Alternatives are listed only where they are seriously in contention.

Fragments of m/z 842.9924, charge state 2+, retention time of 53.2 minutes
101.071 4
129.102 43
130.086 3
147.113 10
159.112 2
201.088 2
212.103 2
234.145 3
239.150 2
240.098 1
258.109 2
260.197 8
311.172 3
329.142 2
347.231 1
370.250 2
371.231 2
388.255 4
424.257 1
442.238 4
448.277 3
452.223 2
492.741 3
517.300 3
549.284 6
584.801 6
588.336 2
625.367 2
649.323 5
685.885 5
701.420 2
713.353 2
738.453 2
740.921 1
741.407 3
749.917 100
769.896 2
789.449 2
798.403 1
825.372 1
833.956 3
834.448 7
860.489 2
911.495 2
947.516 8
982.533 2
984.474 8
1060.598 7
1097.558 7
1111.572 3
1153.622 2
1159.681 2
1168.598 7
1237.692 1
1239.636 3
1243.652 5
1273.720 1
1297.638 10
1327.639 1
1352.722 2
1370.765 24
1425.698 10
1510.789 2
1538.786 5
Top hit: SVKPNVISAGNAVTLSK
How sure: 0.90
Molecular formula: C73H129N21O24 | Calculated monoisotopic mass: 1683.9519 Da | Explained intensity: 35% | Bond coverage: 11 of 16 | Stretches of unproven order: S1-K3, G10-V13
Marked peaks:
101.071 4 ?
129.102 43 y_1-H2O
130.086 3 y_1-NH3
147.113 10 y_1
159.112 2 a_2
201.088 2 ?
212.103 2 ?
234.145 3 y_2
239.150 2 ?
240.098 1 ?
258.109 2 ?
260.197 8 ?
311.172 3 int PNV
329.142 2 ?
347.231 1 y_3
370.250 2 ?
371.231 2 int VISA
388.255 4 ?
424.257 1 int PNVI
442.238 4 ?
448.277 3 y_4
452.223 2 ?
492.741 3 ?
517.300 3 ?
549.284 6 ?
584.801 6 ?
588.336 2 ?
625.367 2 b_6
649.323 5 ?
685.885 5 y_14(2+)
701.420 2 ?
713.353 2 ?
738.453 2 b_7
740.921 1 y_15-H2O(2+)
741.407 3 ?
749.917 100 ?
769.896 2 ?
789.449 2 y_8
798.403 1 ?
825.372 1 ?
833.956 3 ?
834.448 7 ?
860.489 2 y_9
911.495 2 ?
947.516 8 y_10
982.533 2 ?
984.474 8 ?
1060.598 7 y_11
1097.558 7 ?
1111.572 3 ?
1153.622 2 ?
1159.681 2 y_12
1168.598 7 ?
1237.692 1 b_13
1239.636 3 ?
1243.652 5 ?
1273.720 1 y_13
1297.638 10 ?
1327.639 1 ?
1352.722 2 ?
1370.765 24 y_14
1425.698 10 ?
1510.789 2 ?
1538.786 5 ?

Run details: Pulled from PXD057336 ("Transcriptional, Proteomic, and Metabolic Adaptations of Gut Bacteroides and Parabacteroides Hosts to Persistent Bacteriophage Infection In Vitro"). Proteolytic enzyme: trypsin. Mass spectrometer Orbitrap Exploris 480, fragmentation HCD.